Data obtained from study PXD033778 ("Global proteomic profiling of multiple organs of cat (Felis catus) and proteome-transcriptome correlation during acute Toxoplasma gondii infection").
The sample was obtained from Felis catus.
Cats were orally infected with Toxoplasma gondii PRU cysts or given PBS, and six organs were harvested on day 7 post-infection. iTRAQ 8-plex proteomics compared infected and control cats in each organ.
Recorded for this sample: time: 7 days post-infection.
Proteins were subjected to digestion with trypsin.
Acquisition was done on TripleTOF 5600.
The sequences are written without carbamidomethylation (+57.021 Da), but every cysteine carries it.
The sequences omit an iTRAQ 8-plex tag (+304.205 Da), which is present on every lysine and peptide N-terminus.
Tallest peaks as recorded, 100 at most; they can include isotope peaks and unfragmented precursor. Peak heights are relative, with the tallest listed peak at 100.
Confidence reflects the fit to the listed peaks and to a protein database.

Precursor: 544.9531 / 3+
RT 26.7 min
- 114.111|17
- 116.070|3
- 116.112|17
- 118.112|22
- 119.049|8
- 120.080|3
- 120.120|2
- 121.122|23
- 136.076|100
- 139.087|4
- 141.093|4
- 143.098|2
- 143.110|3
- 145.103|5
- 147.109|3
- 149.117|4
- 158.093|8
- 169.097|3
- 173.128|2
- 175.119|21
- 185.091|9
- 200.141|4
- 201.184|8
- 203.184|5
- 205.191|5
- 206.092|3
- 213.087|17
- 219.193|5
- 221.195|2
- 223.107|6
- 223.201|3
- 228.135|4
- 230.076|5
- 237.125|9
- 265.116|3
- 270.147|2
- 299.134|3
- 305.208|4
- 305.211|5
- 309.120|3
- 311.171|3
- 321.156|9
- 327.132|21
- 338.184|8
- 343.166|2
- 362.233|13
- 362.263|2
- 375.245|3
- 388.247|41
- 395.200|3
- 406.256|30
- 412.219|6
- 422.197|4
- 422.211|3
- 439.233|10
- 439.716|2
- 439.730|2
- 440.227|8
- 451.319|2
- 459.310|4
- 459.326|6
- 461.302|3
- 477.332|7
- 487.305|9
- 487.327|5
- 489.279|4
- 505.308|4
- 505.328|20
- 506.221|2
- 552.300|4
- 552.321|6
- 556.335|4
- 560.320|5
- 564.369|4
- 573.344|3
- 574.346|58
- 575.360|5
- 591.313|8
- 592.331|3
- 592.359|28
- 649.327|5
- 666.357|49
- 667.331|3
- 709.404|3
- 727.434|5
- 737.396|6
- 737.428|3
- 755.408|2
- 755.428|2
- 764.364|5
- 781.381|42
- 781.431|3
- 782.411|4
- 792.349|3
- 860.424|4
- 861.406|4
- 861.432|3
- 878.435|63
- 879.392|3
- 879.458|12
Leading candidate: TVSYPDNLTYR [0.99]
PTMs: only the fixed ones
Bonds covered: 10 of 10
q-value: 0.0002
Protein match: O-acyltransferase (DGAT1, A0ABI7VTL6)
Position in protein: 288-298
Order taken from the database: none
Peak identities: 175.12 is y1, 338.18 is y2, 439.23 is y3, 552.32 is y4, 666.36 is y5, 781.38 is y6, 878.44 is y7, 439.72 is y7(2+), 406.26 is b1, 505.33 is b2, 592.36 is b3, 755.43 is b4, 158.09 is y1-NH3, 321.16 is y2-NH3, 422.20 is y3-NH3, 649.33 is y5-NH3, 764.36 is y6-NH3, 860.42 is y7-H2O, 861.41 is y7-NH3, 487.33 is b2-H2O, 574.35 is b3-H2O, 737.43 is b4-H2O, 477.33 is a2, 564.37 is a3, 185.09 is internal-PD-CO, 200.14 is internal-NL-CO, 213.09 is internal-PD, 228.14 is internal-NL, 230.08 is internal-DN, 237.13 is internal-TY-CO, 265.12 is internal-TY, 327.13 is internal-PDN, 136.08 is immonium Y, 305.21 is cleaved tag, 114.11 is tag reporter, 116.11 is tag reporter, 118.11 is tag reporter, 120.12 is tag reporter, 121.12 is tag reporter, 861.43 is y7-H2O M+1